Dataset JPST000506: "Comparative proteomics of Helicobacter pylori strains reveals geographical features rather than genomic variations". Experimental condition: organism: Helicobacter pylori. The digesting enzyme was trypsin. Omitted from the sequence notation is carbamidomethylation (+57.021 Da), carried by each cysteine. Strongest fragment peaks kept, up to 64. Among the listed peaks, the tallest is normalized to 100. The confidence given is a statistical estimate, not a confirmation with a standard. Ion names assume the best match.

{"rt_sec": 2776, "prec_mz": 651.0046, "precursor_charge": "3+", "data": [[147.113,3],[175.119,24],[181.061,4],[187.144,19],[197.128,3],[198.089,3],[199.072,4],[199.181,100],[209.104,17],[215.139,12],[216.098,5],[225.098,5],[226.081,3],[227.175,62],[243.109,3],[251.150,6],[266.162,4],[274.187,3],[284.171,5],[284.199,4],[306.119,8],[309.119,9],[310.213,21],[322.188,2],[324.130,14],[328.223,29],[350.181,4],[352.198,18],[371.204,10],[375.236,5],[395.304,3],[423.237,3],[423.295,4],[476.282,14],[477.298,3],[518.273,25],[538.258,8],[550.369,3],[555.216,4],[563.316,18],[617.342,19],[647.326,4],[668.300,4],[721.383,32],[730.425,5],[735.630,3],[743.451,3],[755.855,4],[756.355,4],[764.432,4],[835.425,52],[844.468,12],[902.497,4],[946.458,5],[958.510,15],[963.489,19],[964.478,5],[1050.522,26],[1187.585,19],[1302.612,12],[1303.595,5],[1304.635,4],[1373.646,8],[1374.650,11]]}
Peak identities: {"y1": 175.119, "int LT-CO": 187.144, "int LT-H2O": 197.128, "int SQ-H2O": 198.089, "a2": 199.181, "int HA": 209.104, "int LT": 215.139, "int SQ": 216.098, "int HS": 225.098, "b2": 227.175, "int QN": 243.109, "int LH": 251.150, "y2": 274.187, "b3-H2O": 310.213, "int LHA": 322.188, "int HAD": 324.130, "b3": 328.223, "int TLH": 352.198, "y3": 375.236, "int TLHA": 423.237, "b4-H2O": 423.295, "y4": 476.282, "y5": 563.316, "y7": 721.383, "y14^2": 755.855, "y14^2 isotope": 756.355, "b7": 764.432, "y8": 835.425, "y9-NH3": 946.458, "y9": 963.489, "y10": 1050.522, "y11": 1187.585, "y12": 1302.612, "y13": 1373.646, "y13 isotope": 1374.650}
Ranking:
1. ILTLHADHSQNASSTTVR | 99%
Modifications: none | Precursor mass error: +0.0 ppm | Intensity explained: 76% | Bonds covered: 15 of 17 | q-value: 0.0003 | Protein match: Citrate synthase (gltA, P56062) | Location: 231-248 | Protein's organism: Helicobacter pylori | Observed mass: 1949.992 Da
Likely co-fragmented peptide: ESQNNLVFSHK, charge 2, m/z 651.83; its peaks: y1 147.113, y2 284.171, y3 371.204, y4 518.273, y5 617.342, y6 730.425, y7 844.468, y8 958.510